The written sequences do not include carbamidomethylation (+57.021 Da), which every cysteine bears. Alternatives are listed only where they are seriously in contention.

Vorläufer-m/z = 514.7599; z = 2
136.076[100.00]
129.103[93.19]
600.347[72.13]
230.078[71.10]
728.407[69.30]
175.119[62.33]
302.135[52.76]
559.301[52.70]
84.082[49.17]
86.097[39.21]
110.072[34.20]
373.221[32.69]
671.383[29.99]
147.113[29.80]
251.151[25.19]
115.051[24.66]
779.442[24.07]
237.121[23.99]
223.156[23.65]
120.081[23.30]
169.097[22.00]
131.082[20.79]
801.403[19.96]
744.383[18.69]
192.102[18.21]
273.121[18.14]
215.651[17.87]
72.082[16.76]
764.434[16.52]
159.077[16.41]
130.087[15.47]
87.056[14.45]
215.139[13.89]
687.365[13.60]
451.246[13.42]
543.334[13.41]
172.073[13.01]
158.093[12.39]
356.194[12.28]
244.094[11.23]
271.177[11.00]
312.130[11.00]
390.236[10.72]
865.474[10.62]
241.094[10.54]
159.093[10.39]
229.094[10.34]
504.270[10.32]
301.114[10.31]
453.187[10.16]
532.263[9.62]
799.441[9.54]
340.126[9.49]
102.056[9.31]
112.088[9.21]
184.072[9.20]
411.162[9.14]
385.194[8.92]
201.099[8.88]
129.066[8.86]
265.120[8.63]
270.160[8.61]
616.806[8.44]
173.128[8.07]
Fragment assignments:
| m/z | ion |
|---|---|
| 86.10 | imm(L/I) |
| 87.06 | a2 |
| 112.09 | imm(R-NH3) |
| 115.05 | b2 |
| 158.09 | y1-NH3 |
| 175.12 | y1 |
| 230.08 | b3 |
| 244.09 | int. GDA |
| 273.12 | a4 |
| 301.11 | b4 |
| 340.13 | b5-H2O |
| 356.19 | y3-NH3 |
| 373.22 | y3 |
| 411.16 | b6-H2O |
| 600.35 | y6 |
| 671.38 | y7 |
| 728.41 | y8 |
| 799.44 | y9 |
First choice: GGDAGAGGLPTR, secure
PTMs: none; Elemental formula: C41H69N15O16; Precursor error: +0.6 ppm; Explained intensity: 35%; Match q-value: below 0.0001; Species: Ectocarpus siliculosus; Observed mass: 1027.505 Da; Order taken from the database: G7-L9, P10-T11

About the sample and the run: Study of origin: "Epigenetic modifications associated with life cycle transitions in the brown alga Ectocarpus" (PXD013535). The sample under study is from Ectocarpus siliculosus. The peptides result from digestion with trypsin. Data were collected with HCD fragmentation on Q Exactive HF-X.